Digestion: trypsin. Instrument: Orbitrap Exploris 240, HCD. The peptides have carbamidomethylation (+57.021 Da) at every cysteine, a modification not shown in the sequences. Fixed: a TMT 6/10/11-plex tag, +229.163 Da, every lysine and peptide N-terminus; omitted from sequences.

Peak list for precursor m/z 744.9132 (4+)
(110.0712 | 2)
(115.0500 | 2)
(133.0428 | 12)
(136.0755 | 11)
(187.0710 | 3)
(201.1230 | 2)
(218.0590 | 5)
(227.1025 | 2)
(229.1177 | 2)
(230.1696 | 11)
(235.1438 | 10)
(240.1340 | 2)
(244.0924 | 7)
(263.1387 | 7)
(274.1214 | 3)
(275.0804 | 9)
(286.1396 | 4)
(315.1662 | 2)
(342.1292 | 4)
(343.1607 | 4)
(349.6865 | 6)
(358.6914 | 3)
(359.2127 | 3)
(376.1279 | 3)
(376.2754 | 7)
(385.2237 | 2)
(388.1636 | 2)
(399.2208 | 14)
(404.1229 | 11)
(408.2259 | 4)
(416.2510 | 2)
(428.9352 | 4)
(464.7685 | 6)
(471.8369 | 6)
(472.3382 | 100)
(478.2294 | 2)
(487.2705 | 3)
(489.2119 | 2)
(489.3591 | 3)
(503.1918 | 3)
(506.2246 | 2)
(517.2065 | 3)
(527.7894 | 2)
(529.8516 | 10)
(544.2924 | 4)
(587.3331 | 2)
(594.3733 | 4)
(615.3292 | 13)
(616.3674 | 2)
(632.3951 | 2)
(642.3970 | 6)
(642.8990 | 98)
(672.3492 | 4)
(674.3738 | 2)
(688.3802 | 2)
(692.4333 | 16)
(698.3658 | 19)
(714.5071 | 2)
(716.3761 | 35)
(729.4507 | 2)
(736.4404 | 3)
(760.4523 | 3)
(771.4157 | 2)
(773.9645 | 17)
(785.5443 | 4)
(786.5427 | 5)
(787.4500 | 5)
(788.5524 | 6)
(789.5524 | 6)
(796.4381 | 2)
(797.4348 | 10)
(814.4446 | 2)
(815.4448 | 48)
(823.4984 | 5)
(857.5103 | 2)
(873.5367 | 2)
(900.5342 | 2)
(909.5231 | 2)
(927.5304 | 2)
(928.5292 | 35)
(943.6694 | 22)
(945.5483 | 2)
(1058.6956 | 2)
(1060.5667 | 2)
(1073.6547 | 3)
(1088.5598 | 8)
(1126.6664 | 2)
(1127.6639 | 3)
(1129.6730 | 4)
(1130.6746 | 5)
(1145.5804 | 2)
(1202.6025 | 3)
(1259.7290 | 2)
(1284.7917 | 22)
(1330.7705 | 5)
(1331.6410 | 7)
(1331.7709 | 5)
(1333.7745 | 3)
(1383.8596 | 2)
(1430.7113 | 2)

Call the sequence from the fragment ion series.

The precursor at m/z 744.9132, charge 4+, has a neutral mass of 2975.624 Da.

Starting from water plus a proton (19.018), the y series reads from the C-terminus:
y1 376.2754: +357.2576 = K(+229.16)
y2 489.3591: +113.0837 = L/I
y4 943.6694: +454.3103 = a gap, perhaps K(+229.16) + P
y5 1058.6956: +115.0262 = D
y7 1284.7917: +226.0961 = a gap, perhaps E + P
y8 1383.8596: +99.0679 = V
Interval from the last y ion to the full peptide (MH+): 1592.77 = residues left unassigned

Reading from the N-terminal end, the b series starts at a proton (1.007):
b1 359.2127: +358.2054 = E with the terminal +229.16
b2 487.2705: +128.0578 = Q
b3 544.2924: +57.0219 = G
b4 615.3292: +71.0368 = A
b5 716.3761: +101.0469 = T
b6 815.4448: +99.0687 = V
b7 928.5292: +113.0844 = L/I
b8 1088.5598: +160.0306 = C(+57.02)
b9 1145.5804: +57.0206 = G
b10 1202.6025: +57.0221 = G
b11 1331.6410: +129.0385 = E
b12 1430.7113: +99.0703 = V

Between the cleavages of b 1430.7113 and y 1383.8596, by the precursor mass: 163.07 = Y

These steps get as far as EQGATVLCGGEVYV<226.0961>D<454.3103>LK, leaving the gaps open. L stands for leucine or isoleucine, which have the same mass.

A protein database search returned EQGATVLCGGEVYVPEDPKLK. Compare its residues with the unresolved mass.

PE accounts for the 226.0961 gap (calc. 226.095).
PK[TMT6plex] accounts for the 454.3103 gap (calc. 454.311).
Whole peptide: calculated 2975.625 Da, measured 2975.624.

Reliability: secure
Fragment matches:
  115.0500 int GG
  133.0428 imm(C(cam))
  136.0755 imm(Y)
  187.0710 int GE
  201.1230 int TV
  218.0590 int CG
  227.1025 int PE
  229.1177 int EV
  230.1696 whole tag
  235.1438 int VY-28
  244.0924 int GGE
  263.1387 int VY
  274.1214 int LC
  275.0804 int CGG
  286.1396 int GEV
  342.1292 int PED
  343.1607 int GGEV
  359.2127 b1
  376.2754 y1
  388.1636 int LCGG
  404.1229 int CGGE
  428.9352 y7^3
  472.3382 y4^2
  487.2705 b2
  489.3591 y2
  529.8516 y5^2
  544.2924 b3
  587.3331 a4
  594.3733 y6^2
  615.3292 b4
  642.8990 y7^2
  688.3802 a5
  692.4333 y8^2
  698.3658 b5-18
  716.3761 b5
  773.9645 y9^2
  787.4500 a6
  796.4381 int PEDPK
  797.4348 b6-18
  815.4448 b6
  823.4984 y10^2
  900.5342 a7
  909.5231 int PEDPKL
  928.5292 b7
  943.6694 y4
  1058.6956 y5
  1060.5667 a8
  1088.5598 b8
  1145.5804 b9
  1202.6025 b10
  1284.7917 y7
  1331.6410 b11
  1383.8596 y8
  1430.7113 b12